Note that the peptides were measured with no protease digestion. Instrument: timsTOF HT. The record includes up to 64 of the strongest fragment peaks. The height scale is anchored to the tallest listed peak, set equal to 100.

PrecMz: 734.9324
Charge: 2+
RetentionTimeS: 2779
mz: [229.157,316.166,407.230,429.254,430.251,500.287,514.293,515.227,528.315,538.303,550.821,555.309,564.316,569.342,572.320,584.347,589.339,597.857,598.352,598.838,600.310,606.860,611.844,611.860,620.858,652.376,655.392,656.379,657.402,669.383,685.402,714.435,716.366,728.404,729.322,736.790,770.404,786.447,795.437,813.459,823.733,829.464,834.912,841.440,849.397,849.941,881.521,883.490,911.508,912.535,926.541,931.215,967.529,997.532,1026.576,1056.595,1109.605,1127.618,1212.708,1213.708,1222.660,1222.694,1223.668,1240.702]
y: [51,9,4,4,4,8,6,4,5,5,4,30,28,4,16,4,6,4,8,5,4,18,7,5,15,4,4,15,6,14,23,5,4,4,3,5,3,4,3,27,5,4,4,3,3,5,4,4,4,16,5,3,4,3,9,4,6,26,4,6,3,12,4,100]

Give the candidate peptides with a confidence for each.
{"GKAPFALQVNTLPL": "99%"}

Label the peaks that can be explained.
229.157 is y2 | 316.166 is APF internal | 407.230 is b8++ | 429.254 is PFAL internal | 555.309 is b11-H2O++ | 564.316 is b11++ | 572.320 is b6 | 611.844 is b12-H2O++ | 620.858 is b12++ | 656.379 is PFALQV internal | 669.383 is b13++ | 685.402 is b7 | 795.437 is b8-H2O | 813.459 is b8 | 912.535 is b9 | 1026.576 is b10 | 1109.605 is b11-H2O | 1127.618 is b11 | 1212.708 is y11 | 1222.694 is b12-H2O | 1223.668 is b12-NH3 | 1240.702 is b12

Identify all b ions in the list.
b6, b7, b8, b9, b10, b11, b12 and b13.

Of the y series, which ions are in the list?
y2 and y11.

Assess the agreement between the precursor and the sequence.
From the calculated m/z, 734.9298, an error of +3.6 ppm follows.